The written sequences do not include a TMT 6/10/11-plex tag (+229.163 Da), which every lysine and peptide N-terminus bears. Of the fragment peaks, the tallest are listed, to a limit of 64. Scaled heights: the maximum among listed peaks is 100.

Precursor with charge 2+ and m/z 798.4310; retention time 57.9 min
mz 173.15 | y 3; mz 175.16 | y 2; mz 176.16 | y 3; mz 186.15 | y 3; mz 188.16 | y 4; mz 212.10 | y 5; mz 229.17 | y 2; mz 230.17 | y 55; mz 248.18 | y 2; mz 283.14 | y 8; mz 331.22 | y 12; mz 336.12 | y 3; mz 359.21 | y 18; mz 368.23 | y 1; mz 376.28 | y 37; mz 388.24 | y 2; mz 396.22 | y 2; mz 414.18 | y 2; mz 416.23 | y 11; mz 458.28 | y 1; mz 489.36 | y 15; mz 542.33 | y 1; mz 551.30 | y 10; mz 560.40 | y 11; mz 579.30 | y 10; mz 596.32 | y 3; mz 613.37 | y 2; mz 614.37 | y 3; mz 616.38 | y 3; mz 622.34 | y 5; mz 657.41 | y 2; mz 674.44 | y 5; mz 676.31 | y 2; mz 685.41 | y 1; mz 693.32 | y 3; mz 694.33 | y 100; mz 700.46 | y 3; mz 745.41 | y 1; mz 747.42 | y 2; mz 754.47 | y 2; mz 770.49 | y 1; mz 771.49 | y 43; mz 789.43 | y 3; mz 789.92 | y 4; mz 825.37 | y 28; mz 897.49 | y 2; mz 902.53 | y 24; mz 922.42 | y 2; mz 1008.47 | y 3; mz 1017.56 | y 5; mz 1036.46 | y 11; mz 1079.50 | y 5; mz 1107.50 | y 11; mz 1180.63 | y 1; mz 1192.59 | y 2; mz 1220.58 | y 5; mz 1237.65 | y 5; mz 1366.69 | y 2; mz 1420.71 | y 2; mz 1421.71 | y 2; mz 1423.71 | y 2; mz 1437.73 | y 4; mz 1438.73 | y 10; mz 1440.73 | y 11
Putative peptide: EGYDMPNALK (0.99)
Modified residues: only the fixed ones | Molecular formula: C65[13C]8H116N14[15N]2O21S | Error: +2.7 ppm | Intensity explained: 85% | Order not fixed by the main ion series: none
Matched peaks:
212.10 → internal PN
230.17 → tag ion
283.14 → internal PNA
331.22 → a1
336.12 → internal GYD
359.21 → b1
376.28 → y1
388.24 → a2
396.22 → internal PNAL
414.18 → internal MPNA
416.23 → b2
489.36 → y2
551.30 → a3
560.40 → y3
579.30 → b3
657.41 → y4-NH3
674.44 → y4
676.31 → b4-H2O
694.33 → b4
754.47 → y5-NH3
771.49 → y5
789.43 → p-H2O++
789.92 → p-NH3++
825.37 → b5
902.53 → y6
922.42 → b6
1008.47 → a7
1017.56 → y7
1036.46 → b7
1079.50 → a8
1107.50 → b8
1180.63 → y8
1192.59 → a9
1220.58 → b9
1237.65 → y9

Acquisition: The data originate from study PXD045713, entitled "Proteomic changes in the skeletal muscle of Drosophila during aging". Sample organism: Drosophila melanogaster. The sample: run type: fraction series; strain: w1118; material: thorax (skeletal muscle), male; mixed conditions: age 1 week and 8 weeks; fraction: 13. The peptides result from digestion with trypsin. Precursors were fragmented using HCD; instrument: Orbitrap Fusion.